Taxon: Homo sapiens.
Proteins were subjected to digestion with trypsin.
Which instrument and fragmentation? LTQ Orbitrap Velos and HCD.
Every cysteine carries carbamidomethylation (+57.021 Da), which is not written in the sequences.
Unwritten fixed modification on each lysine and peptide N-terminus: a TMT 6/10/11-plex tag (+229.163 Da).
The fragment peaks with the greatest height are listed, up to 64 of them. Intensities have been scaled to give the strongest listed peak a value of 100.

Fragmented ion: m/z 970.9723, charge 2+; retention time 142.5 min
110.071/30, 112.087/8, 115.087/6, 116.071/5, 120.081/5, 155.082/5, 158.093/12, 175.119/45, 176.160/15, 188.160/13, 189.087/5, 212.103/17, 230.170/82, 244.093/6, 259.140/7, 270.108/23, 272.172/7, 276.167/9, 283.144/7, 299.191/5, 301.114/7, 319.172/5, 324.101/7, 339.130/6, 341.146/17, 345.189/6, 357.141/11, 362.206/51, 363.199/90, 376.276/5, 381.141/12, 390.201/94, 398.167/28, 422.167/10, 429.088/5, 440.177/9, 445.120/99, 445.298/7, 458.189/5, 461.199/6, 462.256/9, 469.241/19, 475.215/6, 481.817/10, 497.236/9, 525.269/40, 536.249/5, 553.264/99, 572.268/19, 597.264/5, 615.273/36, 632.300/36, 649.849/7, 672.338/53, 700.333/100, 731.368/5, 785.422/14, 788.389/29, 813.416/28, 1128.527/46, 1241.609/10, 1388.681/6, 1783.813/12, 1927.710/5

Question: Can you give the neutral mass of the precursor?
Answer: Multiplying (m/z − 1.00728) by 2 gives a neutral mass of 1939.930 Da.

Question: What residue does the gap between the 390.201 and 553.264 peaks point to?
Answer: A residue mass of 163.063, that of tyrosine (Y), matches the observed gap of 163.063.

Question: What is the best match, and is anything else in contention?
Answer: CYFIPNEGVPGDSTR
P(correct): 99%
Not ruled out: nothing close

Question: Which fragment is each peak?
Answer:
112.087 → imm(R-NH3)
120.081 → imm(F)
155.082 → int(PG)
158.093 → y1-NH3
175.119 → y1
189.087 → int(ST)
212.103 → int(PN)
230.170 → tag ion
244.093 → int(NE)
259.140 → y2-NH3
270.108 → int(PGD)
276.167 → y2
301.114 → int(NEG)
341.146 → int(PNE)
345.189 → y3-H2O
357.141 → int(PGDS)
362.206 → a1
363.199 → y3
390.201 → b1
398.167 → int(PNEG)
458.189 → int(PGDST)
461.199 → y4-NH3
497.236 → int(PNEGV)
525.269 → a2
553.264 → b2
615.273 → y6-NH3
632.300 → y6
672.338 → a3
700.333 → b3
731.368 → y7
785.422 → a4
788.389 → y8
813.416 → b4
1128.527 → y11
1241.609 → y12
1388.681 → y13